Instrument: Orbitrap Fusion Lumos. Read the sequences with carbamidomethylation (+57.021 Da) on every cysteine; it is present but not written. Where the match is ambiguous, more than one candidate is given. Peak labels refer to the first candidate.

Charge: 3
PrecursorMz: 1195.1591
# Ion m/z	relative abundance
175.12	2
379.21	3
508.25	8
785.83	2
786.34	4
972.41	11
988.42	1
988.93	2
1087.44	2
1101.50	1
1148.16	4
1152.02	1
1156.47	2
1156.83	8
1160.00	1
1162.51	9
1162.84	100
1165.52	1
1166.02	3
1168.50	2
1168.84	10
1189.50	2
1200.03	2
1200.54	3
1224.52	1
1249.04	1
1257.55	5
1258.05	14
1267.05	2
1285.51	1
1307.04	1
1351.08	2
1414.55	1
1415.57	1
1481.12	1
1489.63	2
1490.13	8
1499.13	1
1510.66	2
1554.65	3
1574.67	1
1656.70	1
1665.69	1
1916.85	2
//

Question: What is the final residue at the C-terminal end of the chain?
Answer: Arginine, i.e. R.

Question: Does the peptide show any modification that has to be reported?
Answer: The answer is yes: phosphorylation on S21.

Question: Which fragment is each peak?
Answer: {"175.12": "y1 +R", "379.21": "y3 +FG", "508.25": "y4 +E", "786.34": "y6 +YD", "972.41": "y8 +GE", "1087.44": "y9 +D", "1415.57": "y22^2+", "1168.50": "b11", "1510.66": "b14 +NVE", "1165.52": "b20^2+", "1285.51": "y11-98", "1414.55": "y12-98", "785.83": "y13-98^2+", "988.42": "y16-98^2+", "1656.70": "b15-17", "1200.03": "b21-98^2+", "1257.55": "b22-98^2+", "1489.63": "b26-98^2+", "1162.51": "precursor-98^3+", "1189.50": "precursor-17^3+", "988.93": "y16-98^2+ iso1", "1166.02": "b20^2+ iso1", "1200.54": "b21-98^2+ iso1", "1258.05": "b22-98^2+ iso1"}

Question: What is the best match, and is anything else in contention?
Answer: TGYGGGFNERENVEYIEREES(ph)DGEYDEFGR
Reliability: secure

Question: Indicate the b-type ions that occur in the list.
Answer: b11, b14 and b20.

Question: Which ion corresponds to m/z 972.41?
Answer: The peak at m/z 972.41 is the ion y8, which here means the last 8 residues (GEYDEFGR), charge 1+.

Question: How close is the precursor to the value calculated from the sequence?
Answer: Compared with the calculated m/z (1195.1568), the error amounts to +1.9 ppm.